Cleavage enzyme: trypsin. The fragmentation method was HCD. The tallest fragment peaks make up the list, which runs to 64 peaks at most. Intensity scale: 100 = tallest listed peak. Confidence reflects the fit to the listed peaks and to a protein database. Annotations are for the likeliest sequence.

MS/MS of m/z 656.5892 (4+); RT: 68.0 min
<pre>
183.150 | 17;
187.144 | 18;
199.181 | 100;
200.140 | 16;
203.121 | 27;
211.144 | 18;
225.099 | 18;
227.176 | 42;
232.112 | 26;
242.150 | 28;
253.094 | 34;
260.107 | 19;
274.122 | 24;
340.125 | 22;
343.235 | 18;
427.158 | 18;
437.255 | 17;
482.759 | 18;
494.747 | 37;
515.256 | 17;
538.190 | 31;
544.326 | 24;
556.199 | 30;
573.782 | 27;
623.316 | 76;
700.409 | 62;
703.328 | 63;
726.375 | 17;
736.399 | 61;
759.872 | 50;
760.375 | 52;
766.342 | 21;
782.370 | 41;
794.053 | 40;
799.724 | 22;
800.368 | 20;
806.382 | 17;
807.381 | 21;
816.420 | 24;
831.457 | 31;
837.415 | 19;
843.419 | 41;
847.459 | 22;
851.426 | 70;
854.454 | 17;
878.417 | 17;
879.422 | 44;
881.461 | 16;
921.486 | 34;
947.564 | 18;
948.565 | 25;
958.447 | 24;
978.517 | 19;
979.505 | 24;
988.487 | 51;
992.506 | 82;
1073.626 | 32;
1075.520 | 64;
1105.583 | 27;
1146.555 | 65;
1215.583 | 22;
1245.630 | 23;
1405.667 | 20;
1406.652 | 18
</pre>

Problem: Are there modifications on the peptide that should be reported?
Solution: Yes. On the peptide: carbamidomethylation on C12.

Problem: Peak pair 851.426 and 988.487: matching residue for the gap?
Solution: The two peaks differ by 137.061; this matches histidine (H), residue mass 137.059.

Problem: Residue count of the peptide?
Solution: The peptide has 23 residues.

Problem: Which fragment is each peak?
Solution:
| m/z | ion |
|---|---|
| 437.255 | y3 +YVR |
| 623.316 | y5 +GE |
| 736.399 | y6 +I |
| 851.426 | y7 +D |
| 988.487 | y8 +H |
| 494.747 | y8++ |
| 1075.520 | y9 +S |
| 1146.555 | y10 +A |
| 573.782 | y10++ |
| 1245.630 | y11 +V |
| 1405.667 | y12 +C[+57.0215] |
| 703.328 | y12++ |
| 759.872 | y13++ +L |
| 816.420 | y14++ +I |
| 921.486 | y16++ +PL |
| 799.724 | y21+++ |
| 837.415 | y22+++ +L |
| 227.176 | b2 +LL |
| 782.370 | b7 |
| 879.422 | b8 +P |
| 992.506 | b9 +L |
| 1105.583 | b10 +I |
| 199.181 | a2 |
| 183.150 | internal-PL-CO |
| 211.144 | internal-PL |
| 225.099 | internal-SH |
| 232.112 | internal-C[+57.0215]V-CO |
| 253.094 | internal-HD |
| 260.107 | internal-C[+57.0215]V |
| 274.122 | internal-LC[+57.0215] |
| 340.125 | internal-SHD |
| 427.158 | internal-SSHD |
| 760.375 | y13++ 13C |

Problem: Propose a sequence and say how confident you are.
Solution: LLESSHDPLILC[+57.0215]VASHDIGEYVR [high]